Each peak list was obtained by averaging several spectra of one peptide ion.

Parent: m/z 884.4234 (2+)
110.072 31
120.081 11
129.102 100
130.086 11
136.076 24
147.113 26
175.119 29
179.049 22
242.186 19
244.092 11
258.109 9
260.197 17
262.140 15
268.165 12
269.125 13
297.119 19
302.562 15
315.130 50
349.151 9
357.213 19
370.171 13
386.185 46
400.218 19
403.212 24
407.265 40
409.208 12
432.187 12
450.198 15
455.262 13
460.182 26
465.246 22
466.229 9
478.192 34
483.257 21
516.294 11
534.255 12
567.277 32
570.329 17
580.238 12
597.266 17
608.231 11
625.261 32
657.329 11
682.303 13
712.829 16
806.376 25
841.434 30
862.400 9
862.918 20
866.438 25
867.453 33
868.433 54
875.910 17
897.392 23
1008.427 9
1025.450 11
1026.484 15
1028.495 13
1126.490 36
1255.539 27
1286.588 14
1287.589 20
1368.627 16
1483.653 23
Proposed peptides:
1) [Carbamyl]-LKDLETQSQDGTFDK, strong, 95%
2) LK[Carbamyl]DLETQSQDGTFDK, very weak, 5%
These differ only in where the modification sits.
Theoretical neutral mass: 1766.8323 Da
Intensity explained: 33%
Taxon: Escherichia coli
Peak annotations for the first candidate: 120.081 F immonium; 129.102 a_1; 130.086 y_1-NH3; 147.113 y_1; 262.140 y_2; 268.165 b_2-NH3; 357.213 KDL internal; 400.218 b_3; 409.208 y_3; 567.277 y_5; 682.303 y_6; 806.376 y_14^2; 875.910 precursor-NH3^2; 897.392 y_8; 1008.427 y_9-NH3; 1025.450 y_9; 1126.490 y_10; 1255.539 y_11; 1368.627 y_12; 1483.653 y_13

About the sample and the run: organism=Escherichia coli. Fragmentation by HCD.